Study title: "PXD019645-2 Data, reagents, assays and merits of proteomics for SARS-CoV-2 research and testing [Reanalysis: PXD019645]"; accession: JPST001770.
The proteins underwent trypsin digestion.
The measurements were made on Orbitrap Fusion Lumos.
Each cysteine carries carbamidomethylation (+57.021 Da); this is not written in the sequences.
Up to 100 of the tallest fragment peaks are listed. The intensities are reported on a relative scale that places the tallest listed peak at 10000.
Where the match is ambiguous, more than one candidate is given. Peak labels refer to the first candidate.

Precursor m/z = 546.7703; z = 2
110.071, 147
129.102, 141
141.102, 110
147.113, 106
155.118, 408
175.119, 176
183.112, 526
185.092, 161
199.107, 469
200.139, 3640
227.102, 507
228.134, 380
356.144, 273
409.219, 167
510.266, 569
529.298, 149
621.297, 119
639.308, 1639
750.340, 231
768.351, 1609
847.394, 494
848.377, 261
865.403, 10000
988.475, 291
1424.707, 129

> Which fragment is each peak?
  175.119 y1
  199.107 internal PE-CO
  200.139 a2
  227.102 internal PE
  228.134 b2
  356.144 internal PEE
  409.219 y3
  510.266 y4
  621.297 y5-H2O
  639.308 y5
  750.340 y6-H2O
  768.351 y6
  847.394 y7-H2O
  848.377 y7-NH3
  865.403 y7

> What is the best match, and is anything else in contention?
NLPEETFSR
Estimated probability: 99%
Not ruled out: nothing close

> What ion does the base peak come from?
m/z 865.403 corresponds to y7, i.e. the last 7 residues (PEETFSR), charge 1+.

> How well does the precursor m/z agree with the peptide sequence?
The error is +1.2 ppm relative to the theoretical m/z of 546.7696.